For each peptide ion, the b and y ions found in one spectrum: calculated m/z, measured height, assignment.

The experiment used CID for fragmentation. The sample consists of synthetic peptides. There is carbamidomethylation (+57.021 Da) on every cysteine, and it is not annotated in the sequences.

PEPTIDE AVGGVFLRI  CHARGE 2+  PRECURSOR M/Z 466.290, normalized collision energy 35
171.113 21 b2
228.134 3 b3
285.156 12 b4
288.203 12 y2
352.726 2 y6^2
381.237 9 y7^2
384.224 45 b5
401.287 78 y3
430.771 7 y8^2
531.293 9 b6
548.355 82 y4
644.377 8 b7
647.424 11 y5
704.445 7 y6
761.467 100 y7
800.478 14 b8

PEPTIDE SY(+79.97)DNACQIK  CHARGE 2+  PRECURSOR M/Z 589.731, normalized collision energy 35
260.197 13 y2
331.069 53 b2
388.255 15 y3
446.096 29 b3
546.215 4 y8^2
548.286 69 y4
560.139 19 b4
619.323 38 y5
631.176 34 b5
733.366 37 y6
791.207 4 b6
848.393 100 y7
919.265 7 b7
1032.349 23 b8
1091.423 2 y8

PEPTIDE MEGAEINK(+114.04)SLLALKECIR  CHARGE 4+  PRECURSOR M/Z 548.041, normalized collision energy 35
261.090 5 b2
445.250 2 y7^2
482.282 3 y11^3
501.792 7 y8^2
518.192 2 b5
520.296 6 y12^3
558.334 8 y9^2
577.276 3 y4
601.005 2 y14^3
601.850 14 y10^2
624.684 3 y15^3
631.276 1 b6
643.691 100 y16^3
686.705 36 y17^3
705.371 2 y5
722.919 4 y11^2
779.940 3 y12^2
836.482 1 y13^2
901.004 1 y14^2